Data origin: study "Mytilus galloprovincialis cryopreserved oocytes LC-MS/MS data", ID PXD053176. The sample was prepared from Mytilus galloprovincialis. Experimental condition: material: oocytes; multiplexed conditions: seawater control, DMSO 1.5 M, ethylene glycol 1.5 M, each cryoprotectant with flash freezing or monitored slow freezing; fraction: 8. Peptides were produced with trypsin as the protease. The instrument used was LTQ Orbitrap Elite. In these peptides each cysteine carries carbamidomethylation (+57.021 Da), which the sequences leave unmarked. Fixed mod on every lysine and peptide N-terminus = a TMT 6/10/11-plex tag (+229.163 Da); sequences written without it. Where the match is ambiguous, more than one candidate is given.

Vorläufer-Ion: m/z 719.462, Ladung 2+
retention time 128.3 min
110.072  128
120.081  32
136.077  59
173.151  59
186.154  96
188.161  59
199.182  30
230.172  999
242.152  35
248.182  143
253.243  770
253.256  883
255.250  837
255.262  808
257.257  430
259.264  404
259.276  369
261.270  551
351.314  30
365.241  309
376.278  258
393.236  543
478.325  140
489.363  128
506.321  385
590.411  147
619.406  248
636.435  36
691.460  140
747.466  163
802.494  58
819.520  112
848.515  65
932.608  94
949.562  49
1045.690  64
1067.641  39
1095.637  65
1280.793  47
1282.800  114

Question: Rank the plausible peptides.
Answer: {"YLLQTTLK": 0.99}

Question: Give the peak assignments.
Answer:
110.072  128 ?
120.081  32 ?
136.077  59 Y immonium
173.151  59 ?
186.154  96 ?
188.161  59 ?
199.182  30 ?
230.172  999 cleaved tag
242.152  35 ?
248.182  143 ?
253.243  770 ?
253.256  883 ?
255.250  837 ?
255.262  808 ?
257.257  430 ?
259.264  404 ?
259.276  369 ?
261.270  551 ?
351.314  30 ?
365.241  309 a1
376.278  258 y1
393.236  543 b1
478.325  140 a2
489.363  128 y2
506.321  385 b2
590.411  147 y3
619.406  248 b3
636.435  36 ?
691.460  140 y4
747.466  163 b4
802.494  58 y5-NH3
819.520  112 y5
848.515  65 b5
932.608  94 y6
949.562  49 b6
1045.690  64 y7
1067.641  39 ?
1095.637  65 ?
1280.793  47 ?
1282.800  114 ?